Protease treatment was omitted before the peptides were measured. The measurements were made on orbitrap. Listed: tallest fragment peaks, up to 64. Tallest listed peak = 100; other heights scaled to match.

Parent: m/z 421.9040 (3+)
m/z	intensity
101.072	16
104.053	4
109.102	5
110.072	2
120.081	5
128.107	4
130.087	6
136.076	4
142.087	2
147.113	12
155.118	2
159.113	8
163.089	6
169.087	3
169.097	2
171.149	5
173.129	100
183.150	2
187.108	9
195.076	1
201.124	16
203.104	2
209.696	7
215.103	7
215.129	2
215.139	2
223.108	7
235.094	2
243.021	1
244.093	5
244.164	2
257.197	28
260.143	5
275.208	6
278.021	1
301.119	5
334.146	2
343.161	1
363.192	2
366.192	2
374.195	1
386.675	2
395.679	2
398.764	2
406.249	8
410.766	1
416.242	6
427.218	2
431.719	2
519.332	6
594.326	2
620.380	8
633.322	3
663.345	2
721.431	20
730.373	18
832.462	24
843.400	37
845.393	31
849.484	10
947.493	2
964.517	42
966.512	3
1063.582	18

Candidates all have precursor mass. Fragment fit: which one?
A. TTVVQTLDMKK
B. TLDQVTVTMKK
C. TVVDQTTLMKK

TVVDQTTLMKK, choice C.

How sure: high
Fragment assignments: 101.072 [imm. Q], 104.053 [imm. M], 130.087 [y1-NH3], 147.113 [y1], 173.129 [a2], 187.108 [internal VD-CO], 201.124 [b2], 203.104 [internal TT], 215.103 [internal VD], 215.139 [internal TL], 244.093 [internal DQ], 257.197 [y2-H2O], 260.143 [internal MK], 275.208 [y2], 343.161 [internal VDQ], 406.249 [y3], 416.242 [y7-H2O++], 519.332 [y4], 620.380 [y5], 721.431 [y6], 832.462 [y7-NH3], 849.484 [y7], 947.493 [y8-NH3], 964.517 [y8], 1063.582 [y9]